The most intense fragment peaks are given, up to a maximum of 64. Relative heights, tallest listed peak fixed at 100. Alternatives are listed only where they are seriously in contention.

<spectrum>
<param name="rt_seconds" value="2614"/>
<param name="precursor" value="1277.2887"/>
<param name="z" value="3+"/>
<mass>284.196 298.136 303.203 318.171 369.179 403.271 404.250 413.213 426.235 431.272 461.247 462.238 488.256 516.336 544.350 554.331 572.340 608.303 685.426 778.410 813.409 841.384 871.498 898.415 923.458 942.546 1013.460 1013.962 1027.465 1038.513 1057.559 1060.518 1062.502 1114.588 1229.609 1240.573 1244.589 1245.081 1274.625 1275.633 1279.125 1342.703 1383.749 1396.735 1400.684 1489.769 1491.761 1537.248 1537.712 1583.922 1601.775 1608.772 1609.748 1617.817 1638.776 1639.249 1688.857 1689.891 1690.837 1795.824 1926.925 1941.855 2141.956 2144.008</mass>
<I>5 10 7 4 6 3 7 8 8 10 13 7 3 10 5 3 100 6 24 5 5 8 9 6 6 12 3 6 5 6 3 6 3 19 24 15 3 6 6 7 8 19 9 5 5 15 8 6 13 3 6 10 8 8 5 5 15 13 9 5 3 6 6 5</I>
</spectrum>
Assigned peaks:
303.203: y3
369.179: internal PAEA
404.250: y4
426.235: internal PATGV
554.331: y6-H2O
572.340: y6
685.426: y7
871.498: y8
942.546: y9
1013.460: b19-NH3²⁺
1013.962: b19-NH3²⁺ M+1
1038.513: b9
1057.559: y10
1062.502: b20-H2O²⁺
1114.588: y11
1229.609: y12
1240.573: b11
1244.589: b23²⁺
1245.081: b23²⁺ M+1
1342.703: y13
1489.769: y14
1537.712: b14
1608.772: b15
1617.817: y15
1638.776: y31²⁺
1688.857: y16
1941.855: b18
2141.956: b20
Assignment: VNWPGYHAISDPAEAGEFTVAQFIDGDAWLPATGVK (high, 99%)
Calculated monoisotopic mass: 3828.8424 Da
Error: +0.5 ppm
Intensity explained: 61%
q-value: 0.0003
Protein match: Pectinesterase (GSMUA_208570.1, A0A804I8T8)

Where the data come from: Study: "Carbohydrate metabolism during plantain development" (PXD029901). Organism(s): Musa AAB Group. Sample conditions: material: fruit pulp; extract: phenol extraction, ammonium acetate precipitation, tryptic digest. The digesting enzyme was trypsin. The mass spectrometer used for acquisition was Q Exactive.